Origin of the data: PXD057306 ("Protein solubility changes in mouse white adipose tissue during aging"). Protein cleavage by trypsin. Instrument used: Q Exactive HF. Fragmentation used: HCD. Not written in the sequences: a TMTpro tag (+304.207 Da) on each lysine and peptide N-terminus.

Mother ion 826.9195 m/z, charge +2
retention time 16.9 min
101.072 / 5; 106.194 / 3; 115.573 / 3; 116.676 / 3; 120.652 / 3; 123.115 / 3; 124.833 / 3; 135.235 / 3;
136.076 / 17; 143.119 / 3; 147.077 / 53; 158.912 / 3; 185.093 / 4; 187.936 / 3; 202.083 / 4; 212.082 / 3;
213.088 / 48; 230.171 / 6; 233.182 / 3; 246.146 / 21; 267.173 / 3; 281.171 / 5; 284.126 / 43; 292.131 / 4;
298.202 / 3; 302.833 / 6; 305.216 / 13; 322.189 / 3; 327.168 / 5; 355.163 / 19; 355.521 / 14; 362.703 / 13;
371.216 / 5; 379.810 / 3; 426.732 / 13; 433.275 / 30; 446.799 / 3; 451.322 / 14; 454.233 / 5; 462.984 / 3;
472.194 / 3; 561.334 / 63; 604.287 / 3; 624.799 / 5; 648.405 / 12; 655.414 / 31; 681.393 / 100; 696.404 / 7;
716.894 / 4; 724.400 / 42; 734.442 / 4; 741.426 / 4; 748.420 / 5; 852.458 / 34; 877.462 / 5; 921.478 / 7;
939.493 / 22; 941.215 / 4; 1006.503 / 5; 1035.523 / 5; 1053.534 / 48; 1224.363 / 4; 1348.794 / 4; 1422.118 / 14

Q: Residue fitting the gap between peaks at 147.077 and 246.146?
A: The two peaks differ by 99.069; this matches valine (V), residue mass 99.068.

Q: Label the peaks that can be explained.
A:
147.077	y1 +Q
246.146	y2 +V
433.275	b1 +Q
561.334	b2 +Q
724.400	b3 +Y
852.458	b4 +Q
939.493	b5 +S
1053.534	b6 +N
921.478	b5-H2O
1035.523	b6-H2O
696.404	a3
185.093	int. PD-CO
202.083	int. SN
213.088	int. PD
284.126	int. PDA
292.131	int. QY
355.163	int. PDAA
454.233	int. PDAAV
101.072	immonium Q
136.076	immonium Y
305.216	cleaved tag

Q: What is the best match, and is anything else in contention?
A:
1) QQYQSNPDAAVQ, secure

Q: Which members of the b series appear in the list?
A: b1, b2, b3, b4, b5 and b6.

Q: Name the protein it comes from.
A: 3-phosphoinositide-dependent protein kinase 1 (Pdpk1, Q9Z2A0), residues 548 to 559 (shared; other genes: 1).

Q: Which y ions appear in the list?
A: y1 and y2.